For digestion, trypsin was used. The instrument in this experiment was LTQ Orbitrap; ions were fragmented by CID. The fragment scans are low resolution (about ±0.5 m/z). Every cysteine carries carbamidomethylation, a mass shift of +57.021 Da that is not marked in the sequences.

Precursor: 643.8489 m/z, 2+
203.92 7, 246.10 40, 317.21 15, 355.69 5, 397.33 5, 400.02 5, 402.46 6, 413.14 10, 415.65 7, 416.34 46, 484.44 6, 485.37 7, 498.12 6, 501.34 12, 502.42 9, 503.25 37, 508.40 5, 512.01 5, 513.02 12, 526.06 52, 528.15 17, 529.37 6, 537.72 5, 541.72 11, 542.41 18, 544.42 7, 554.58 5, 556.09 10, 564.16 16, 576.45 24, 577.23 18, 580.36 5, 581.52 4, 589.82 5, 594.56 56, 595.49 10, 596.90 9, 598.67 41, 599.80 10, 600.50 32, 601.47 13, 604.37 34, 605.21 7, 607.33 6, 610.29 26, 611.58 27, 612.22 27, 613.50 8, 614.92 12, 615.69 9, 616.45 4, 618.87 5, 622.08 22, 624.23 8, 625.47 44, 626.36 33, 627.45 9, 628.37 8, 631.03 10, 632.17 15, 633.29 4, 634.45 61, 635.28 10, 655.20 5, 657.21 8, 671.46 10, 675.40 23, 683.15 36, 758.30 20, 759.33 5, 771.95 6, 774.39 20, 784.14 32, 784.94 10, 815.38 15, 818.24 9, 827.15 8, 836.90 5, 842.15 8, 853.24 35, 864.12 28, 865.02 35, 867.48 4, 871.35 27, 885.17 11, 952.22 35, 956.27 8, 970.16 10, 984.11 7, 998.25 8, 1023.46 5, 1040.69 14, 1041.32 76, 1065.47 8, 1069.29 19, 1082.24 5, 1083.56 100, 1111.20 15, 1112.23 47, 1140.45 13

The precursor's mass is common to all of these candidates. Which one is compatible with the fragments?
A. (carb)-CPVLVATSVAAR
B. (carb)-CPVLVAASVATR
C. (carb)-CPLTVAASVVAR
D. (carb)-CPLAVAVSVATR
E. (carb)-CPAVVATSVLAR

The answer is A. The counts of b and y ions that match are 19 for A, 11 for B, 6 for C, 7 for D and 6 for E.

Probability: 90%
Assignments:
y11: 1083.56
b10: 1041.32
prec-H2O(2+): 634.45
y4: 416.34
y2: 246.10
y5: 503.25
b6: 683.15
y6: 604.37
b7: 784.14
b5: 612.22
b8: 871.35
y7: 675.40
y8: 774.39
y11(2+): 542.41
y3: 317.21
b4: 513.02
b7 M+1: 784.94
b1: 203.92
y6 M+1: 605.21
b3: 400.02
b10-H2O: 1023.46